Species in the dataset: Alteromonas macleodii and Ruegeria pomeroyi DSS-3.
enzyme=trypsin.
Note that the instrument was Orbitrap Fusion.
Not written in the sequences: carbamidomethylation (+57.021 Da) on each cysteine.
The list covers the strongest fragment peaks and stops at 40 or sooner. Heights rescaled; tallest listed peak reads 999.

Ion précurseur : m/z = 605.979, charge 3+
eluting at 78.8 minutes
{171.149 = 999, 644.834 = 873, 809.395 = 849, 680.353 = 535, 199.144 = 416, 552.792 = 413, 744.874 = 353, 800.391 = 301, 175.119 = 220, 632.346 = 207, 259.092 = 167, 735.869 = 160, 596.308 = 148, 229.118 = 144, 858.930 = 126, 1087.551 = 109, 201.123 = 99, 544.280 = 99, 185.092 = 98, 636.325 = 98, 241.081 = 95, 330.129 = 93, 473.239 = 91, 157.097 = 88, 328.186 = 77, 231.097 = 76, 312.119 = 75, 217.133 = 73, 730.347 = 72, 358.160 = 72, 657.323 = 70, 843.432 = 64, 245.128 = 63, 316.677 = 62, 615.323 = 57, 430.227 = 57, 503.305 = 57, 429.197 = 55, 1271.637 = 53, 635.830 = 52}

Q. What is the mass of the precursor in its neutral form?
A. Take the m/z, subtract 1.00728, multiply what remains by 3, and you get 1814.915 Da.

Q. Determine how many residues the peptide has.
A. It has 16 residues.

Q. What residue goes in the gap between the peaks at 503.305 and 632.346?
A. Difference 129.041, in line with glutamate (E) (residue mass 129.043).

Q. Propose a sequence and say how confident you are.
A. VVEEAPSPFLDEATRR, very high, 99%

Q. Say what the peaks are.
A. y1 (175.119), y4 (503.305), y5 (632.346), y5^2 (316.677), y9^2 (552.792), y10^2 (596.308), y11^2 (644.834), y12^2 (680.353), y13^2 (744.874), y15^2 (858.930), b2 (199.144), b3 (328.186), b8 (809.395), y5-17 (615.323), y6-17 (730.347), y7-17 (843.432), y9-17 (1087.551), y9-17^2 (544.280), y11-17 (1271.637), y11-18^2 (635.830), y11-17^2 (636.325), y13-18^2 (735.869), y14-18^2 (800.391), a2 (171.149), internal PS-28 (157.097), internal PS (185.092), internal VE-28 (201.123), internal PF-28 (217.133), internal VE (229.118), internal EE-28 (231.097), internal EE-18 (241.081), internal PF (245.128), internal EE (259.092), internal EEA-18 (312.119), internal EEA (330.129), internal VEE (358.160), internal VEEA (429.197), internal PFLD (473.239), internal PSPFLD (657.323)

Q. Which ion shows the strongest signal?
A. Assignment for m/z 171.149: a2, i.e. the first 2 residues (VV), charge 1+, minus CO.